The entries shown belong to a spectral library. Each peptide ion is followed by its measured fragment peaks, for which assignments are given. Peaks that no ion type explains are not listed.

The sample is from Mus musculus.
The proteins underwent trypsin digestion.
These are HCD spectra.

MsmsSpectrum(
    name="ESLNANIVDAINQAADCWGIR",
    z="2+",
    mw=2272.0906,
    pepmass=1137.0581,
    masses=np.array([101.071, 102.055, 159.091, 175.119, 199.071, 217.082, 258.108, 288.202, 299.170, 300.154, 312.155, 426.198, 497.236, 612.259, 634.313, 724.360, 749.342, 820.375, 891.411, 1133.507, 1246.601, 1317.633, 1432.661, 1531.730]),
    heights=np.array([596, 188, 999, 774, 188, 219, 200, 153, 166, 171, 279, 208, 502, 228, 651, 222, 221, 185, 197, 857, 241, 253, 752, 747]),
    ion=["immonium Q", "a1", "immonium W", "y1", "b2-H2O", "b2", "int AAD", "y2", "int LNA", "int DAI", "b3-H2O", "b4-H2O", "b5-H2O", "b6-NH3", "y5", "b7-H2O", "y6", "y7", "y8", "y10", "y11", "y12", "y13", "y14"]
)
Posterior probability: 0.99